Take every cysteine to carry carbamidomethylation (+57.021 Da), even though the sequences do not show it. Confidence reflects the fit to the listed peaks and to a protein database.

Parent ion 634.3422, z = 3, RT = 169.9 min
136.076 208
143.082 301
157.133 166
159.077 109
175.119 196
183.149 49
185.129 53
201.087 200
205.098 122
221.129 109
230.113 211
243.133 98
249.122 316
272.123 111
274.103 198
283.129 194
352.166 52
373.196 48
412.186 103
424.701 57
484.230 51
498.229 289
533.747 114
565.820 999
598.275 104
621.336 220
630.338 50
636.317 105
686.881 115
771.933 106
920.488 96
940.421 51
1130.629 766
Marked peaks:
175.119 y(1)+
920.488 y(7)+
1130.629 y(9)+
565.820 y(9)++
630.338 y(10)++
686.881 y(11)++
771.933 y(13)++
143.082 b(2)+
230.113 b(3)+
621.336 y(10)-H2O++
159.077 internal-AS
243.133 internal-LE
274.103 internal-SEG
Peptide candidates: {"AASEGLLEPLDFNQIKR": "99%"}
Molecular formula: C84H137N23O27
Monoisotopic mass: 1900.0054 Da
Error: -0.3 ppm
Explained intensity: 58%
Precursor neutral mass: 1900.005 Da
Residues whose order the peaks leave open: G5-L6, P9-L10, D11-K16

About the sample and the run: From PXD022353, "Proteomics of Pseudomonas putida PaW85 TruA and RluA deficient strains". The sample material stems from Pseudomonas putida KT2440. Recorded for this sample: strain: PaW85 (KT2440 isogenic); material: whole cells; genotype: truA deletion; medium: M9 glucose + casamino acids; time: mid-log phase. The sample was digested using trypsin. The mass spectrometer was LTQ Orbitrap XL.